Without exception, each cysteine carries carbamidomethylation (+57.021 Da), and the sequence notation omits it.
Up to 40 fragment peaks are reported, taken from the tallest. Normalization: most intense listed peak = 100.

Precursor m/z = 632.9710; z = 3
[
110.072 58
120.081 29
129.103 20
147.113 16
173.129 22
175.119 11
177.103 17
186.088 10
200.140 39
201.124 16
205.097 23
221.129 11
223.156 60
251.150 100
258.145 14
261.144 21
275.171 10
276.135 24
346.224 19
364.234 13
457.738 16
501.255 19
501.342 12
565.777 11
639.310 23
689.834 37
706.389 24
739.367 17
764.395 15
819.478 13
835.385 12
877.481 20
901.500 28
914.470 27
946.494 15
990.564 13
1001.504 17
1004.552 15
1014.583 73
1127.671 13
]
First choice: NLFDMCGISEAQLKDR
Confidence in the match: toss-up, 60%
Alternative assignments: nothing close
Fragment matches:
[
110.072 58 = none
120.081 29 = imm(F)
129.103 20 = none
147.113 16 = none
173.129 22 = none
175.119 11 = y1
177.103 17 = none
186.088 10 = none
200.140 39 = a2
201.124 16 = none
205.097 23 = none
221.129 11 = none
223.156 60 = none
251.150 100 = none
258.145 14 = none
261.144 21 = none
275.171 10 = none
276.135 24 = none
346.224 19 = none
364.234 13 = none
457.738 16 = none
501.255 19 = none
501.342 12 = none
565.777 11 = none
639.310 23 = none
689.834 37 = none
706.389 24 = none
739.367 17 = none
764.395 15 = none
819.478 13 = none
835.385 12 = y14++
877.481 20 = none
901.500 28 = none
914.470 27 = none
946.494 15 = y8
990.564 13 = none
1001.504 17 = none
1004.552 15 = none
1014.583 73 = none
1127.671 13 = none
]
Probable second peptide in the scan: HLLGVEDLLQK, charge 2, m/z 632.87; its peaks: 147.113 is y1, 251.150 is b2, 275.171 is y2, 364.234 is b3, 501.342 is y4, 764.395 is b7, 877.481 is b8, 901.500 is y8, 990.564 is b9, 1014.583 is y9, 1127.671 is y10

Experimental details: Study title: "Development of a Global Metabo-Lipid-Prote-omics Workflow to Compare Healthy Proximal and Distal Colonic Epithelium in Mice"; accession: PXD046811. The material is from Mus musculus. MTBE/MeOH/NH4Cl extraction; protein pellet lysed in urea, reduced, alkylated, trypsin digested, C18 desalted; nanoLC Q Exactive HF-X, DDA, positive mode. Conditions of this sample: genotype: wild type; health: healthy. The peptides come from proteins digested with trypsin. Which instrument and fragmentation? Q Exactive HF-X and HCD.